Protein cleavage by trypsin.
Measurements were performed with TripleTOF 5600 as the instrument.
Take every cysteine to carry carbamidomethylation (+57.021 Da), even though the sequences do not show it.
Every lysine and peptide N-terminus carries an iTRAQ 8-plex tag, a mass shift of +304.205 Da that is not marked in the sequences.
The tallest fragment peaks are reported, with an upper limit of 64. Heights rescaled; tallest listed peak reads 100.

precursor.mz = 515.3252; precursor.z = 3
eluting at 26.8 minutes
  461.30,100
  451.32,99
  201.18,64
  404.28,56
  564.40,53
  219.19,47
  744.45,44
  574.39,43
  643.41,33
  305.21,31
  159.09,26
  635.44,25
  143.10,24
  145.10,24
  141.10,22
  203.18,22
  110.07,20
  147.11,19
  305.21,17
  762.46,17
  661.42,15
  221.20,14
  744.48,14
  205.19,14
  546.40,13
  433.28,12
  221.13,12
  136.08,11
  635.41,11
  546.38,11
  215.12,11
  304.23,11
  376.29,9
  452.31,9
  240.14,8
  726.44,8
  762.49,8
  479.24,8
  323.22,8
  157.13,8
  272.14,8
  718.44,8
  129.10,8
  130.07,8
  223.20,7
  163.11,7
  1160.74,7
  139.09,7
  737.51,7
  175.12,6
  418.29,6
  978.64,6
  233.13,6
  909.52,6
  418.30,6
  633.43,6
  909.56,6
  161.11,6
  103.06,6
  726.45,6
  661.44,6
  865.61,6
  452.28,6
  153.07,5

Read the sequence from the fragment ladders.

Precursor neutral mass is 1542.954 Da (m/z 515.3252, charge state 3+).

For the y series, read from the C-terminus and start from water plus a proton (19.018):
y1 451.32: +432.30 = K(+304.21)
y2 564.40: +113.08 = L/I
y3 635.44: +71.04 = A
Taking the last y ion from MH+ leaves 908.52 = an unresolved gap

b ions read from the N-terminal end; the starting point is a proton (1.007):
b1 404.28: +403.27 = V with the terminal +304.21
b2 461.30: +57.02 = G
b3 574.39: +113.09 = L/I
b4 661.42: +87.03 = S
b5 762.46: +101.04 = T
b6 909.52: +147.06 = F
End of the b ladder to MH+ - H2O: 616.43 = an unresolved gap

The peptide that matches is VGLSTFALK, with a calculated mass of 1542.959 Da. Caveat: nothing in these steps tells L from I.

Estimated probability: 0.99
Matched peaks: 461.30 b2 | 451.32 y1 | 404.28 b1 | 564.40 y2 | 744.45 b5-18 | 574.39 b3 | 643.41 b4-18 | 305.21 cleaved tag | 635.44 y3 | 762.46 b5 | 661.42 b4 | 546.40 a3 | 376.29 a1 | 909.52 b6